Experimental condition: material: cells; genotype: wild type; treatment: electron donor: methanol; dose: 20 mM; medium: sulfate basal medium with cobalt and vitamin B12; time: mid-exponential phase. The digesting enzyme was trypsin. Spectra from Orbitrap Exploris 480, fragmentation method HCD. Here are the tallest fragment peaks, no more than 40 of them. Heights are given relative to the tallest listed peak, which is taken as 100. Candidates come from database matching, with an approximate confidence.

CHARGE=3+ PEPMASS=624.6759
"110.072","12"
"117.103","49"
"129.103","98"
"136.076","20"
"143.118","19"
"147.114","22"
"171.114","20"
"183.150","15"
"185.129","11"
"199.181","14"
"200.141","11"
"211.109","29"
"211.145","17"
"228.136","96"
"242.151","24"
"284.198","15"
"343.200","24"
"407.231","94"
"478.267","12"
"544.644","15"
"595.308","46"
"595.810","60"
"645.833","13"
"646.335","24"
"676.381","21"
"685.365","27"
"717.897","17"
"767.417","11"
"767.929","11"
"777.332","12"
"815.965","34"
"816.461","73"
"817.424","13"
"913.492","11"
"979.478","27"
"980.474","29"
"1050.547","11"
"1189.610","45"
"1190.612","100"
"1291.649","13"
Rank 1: VQLGIATPLYMSHGVASK
Estimated confidence: 90%
Calculated mass: 1870.9975 Da
Intensity explained: 49%
Cleavages seen: 6 of 17
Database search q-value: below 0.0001
Precursor neutral mass: 1871.006 Da
Assignments: 110.072: imm H | 129.103: y1-18 | 136.076: imm Y | 147.114: y1 | 200.141: a2 | 211.109: b2-17 | 228.136: b2 | 242.151: internal GIA | 284.198: internal LGI | 343.200: internal GIAT | 595.308: y11^2 | 595.810: y11^2 13C | 645.833: y12^2 | 685.365: y7 | 979.478: y9 | 980.474: y9 13C | 1189.610: y11